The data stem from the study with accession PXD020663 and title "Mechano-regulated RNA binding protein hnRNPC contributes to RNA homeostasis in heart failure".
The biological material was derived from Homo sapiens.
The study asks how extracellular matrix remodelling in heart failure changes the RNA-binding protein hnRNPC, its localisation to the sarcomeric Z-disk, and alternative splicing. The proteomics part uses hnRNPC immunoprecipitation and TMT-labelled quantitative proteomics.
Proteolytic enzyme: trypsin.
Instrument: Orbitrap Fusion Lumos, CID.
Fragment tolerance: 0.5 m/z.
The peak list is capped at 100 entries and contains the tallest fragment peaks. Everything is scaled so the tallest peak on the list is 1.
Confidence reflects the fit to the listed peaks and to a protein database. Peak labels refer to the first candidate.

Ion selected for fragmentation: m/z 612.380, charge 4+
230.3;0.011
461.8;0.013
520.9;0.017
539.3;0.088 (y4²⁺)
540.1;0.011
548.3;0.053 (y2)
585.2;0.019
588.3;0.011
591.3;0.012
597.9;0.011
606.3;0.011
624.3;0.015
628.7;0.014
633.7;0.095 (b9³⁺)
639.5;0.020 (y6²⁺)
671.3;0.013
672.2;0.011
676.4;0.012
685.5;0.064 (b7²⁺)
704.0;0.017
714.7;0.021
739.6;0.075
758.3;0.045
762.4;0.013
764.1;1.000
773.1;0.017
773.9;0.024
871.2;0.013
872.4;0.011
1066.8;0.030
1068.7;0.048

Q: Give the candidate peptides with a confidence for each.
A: [+304.2071]-SSK[+304.2071]EESLPK[+304.2071]PK[+304.2071], probability 0.99

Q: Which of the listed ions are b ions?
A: b7 and b9.

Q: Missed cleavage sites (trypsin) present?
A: Uncut after K3; total 1.

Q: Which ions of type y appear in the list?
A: y2, y4 and y6.

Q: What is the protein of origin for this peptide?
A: MICOS complex subunit MIC27 (APOOL, Q6UXV4), residues 186 to 196.